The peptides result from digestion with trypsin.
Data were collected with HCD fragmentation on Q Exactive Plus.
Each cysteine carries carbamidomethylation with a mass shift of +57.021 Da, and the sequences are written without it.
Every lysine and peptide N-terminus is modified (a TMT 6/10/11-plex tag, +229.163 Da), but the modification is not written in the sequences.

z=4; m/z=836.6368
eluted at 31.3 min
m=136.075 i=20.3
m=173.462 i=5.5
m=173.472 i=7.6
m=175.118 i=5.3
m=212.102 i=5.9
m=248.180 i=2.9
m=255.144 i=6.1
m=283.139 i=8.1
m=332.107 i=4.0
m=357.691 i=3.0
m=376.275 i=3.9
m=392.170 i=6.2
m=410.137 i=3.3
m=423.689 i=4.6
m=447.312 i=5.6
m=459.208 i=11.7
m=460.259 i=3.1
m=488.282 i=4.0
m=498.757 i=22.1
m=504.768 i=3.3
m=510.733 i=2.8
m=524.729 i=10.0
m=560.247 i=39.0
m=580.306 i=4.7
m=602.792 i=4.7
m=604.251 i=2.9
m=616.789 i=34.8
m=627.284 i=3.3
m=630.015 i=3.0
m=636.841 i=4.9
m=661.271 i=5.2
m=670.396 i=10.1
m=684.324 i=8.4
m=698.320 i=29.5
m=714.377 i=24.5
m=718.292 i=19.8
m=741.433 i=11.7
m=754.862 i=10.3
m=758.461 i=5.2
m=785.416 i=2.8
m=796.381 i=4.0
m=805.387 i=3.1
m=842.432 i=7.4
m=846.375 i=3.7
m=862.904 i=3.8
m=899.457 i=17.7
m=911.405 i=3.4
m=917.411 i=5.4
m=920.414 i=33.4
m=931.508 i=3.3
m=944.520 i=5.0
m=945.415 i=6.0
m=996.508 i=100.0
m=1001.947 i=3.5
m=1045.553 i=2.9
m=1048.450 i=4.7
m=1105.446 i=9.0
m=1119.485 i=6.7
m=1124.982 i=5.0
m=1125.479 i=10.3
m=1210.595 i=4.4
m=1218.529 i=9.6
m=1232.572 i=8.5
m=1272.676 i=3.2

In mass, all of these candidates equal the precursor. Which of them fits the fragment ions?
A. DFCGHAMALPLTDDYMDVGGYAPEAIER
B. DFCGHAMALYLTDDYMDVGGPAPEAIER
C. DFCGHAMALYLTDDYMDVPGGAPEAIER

C

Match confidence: secure
Marked peaks:
136.075: imm(Y)
175.118: y1+
212.102: int. PGG
283.139: int. PGGA
332.107: int. TDD
357.691: y6++
410.137: int. DYM
423.689: b5++
459.208: b6++
488.282: y4+
498.757: y10++
524.729: b7++
560.247: b8++
616.789: b9++
698.320: b10++
714.377: y6+
754.862: b11++
785.416: y7+
796.381: b12-H2O++
805.387: b12++
842.432: y8+
846.375: b5+
862.904: b13++
899.457: y9+
911.405: b14-H2O++
917.411: b6+
920.414: b14++
996.508: y10+
1001.947: b15++
1048.450: b7+
1119.485: b8+
1124.982: b17++
1125.479: b17++ iso1
1210.595: y12+
1232.572: b9+